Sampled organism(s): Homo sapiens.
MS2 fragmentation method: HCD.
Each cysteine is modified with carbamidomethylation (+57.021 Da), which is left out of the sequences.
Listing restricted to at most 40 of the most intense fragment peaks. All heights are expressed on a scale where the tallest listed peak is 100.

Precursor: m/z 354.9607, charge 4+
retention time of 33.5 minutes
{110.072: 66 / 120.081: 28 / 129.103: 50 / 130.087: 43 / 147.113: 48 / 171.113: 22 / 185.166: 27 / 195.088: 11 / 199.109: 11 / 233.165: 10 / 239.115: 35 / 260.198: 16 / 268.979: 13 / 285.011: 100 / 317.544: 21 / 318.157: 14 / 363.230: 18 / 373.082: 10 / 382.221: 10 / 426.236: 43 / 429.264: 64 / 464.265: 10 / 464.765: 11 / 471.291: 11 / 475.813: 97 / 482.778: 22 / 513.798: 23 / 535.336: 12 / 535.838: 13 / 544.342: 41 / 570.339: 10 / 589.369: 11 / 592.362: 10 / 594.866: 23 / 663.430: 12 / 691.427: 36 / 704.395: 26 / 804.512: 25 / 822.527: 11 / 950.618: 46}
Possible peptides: {"MPTHPQRPLVLK": "99%"}
Precursor error: +4.6 ppm | Bonds covered: 6 of 11 | Observed mass: 1415.814 Da
Fragment annotation:
{110.072: 66 imm H / 120.081: 28 ? / 129.103: 50 y1-H2O / 130.087: 43 y1-NH3 / 147.113: 48 y1 / 171.113: 22 internal PT-CO / 185.166: 27 ? / 195.088: 11 ? / 199.109: 11 internal PT / 233.165: 10 ? / 239.115: 35 internal TH / 260.198: 16 y2 / 268.979: 13 ? / 285.011: 100 ? / 317.544: 21 y8 3+ / 318.157: 14 ? / 363.230: 18 y9 3+ / 373.082: 10 ? / 382.221: 10 internal PQR / 426.236: 43 ? / 429.264: 64 y11 3+ / 464.265: 10 ? / 464.765: 11 ? / 471.291: 11 ? / 475.813: 97 y8 2+ / 482.778: 22 ? / 513.798: 23 ? / 535.336: 12 ? / 535.838: 13 ? / 544.342: 41 y9 2+ / 570.339: 10 ? / 589.369: 11 ? / 592.362: 10 internal PQRPL / 594.866: 23 y10 2+ / 663.430: 12 ? / 691.427: 36 internal PQRPLV / 704.395: 26 ? / 804.512: 25 ? / 822.527: 11 ? / 950.618: 46 y8}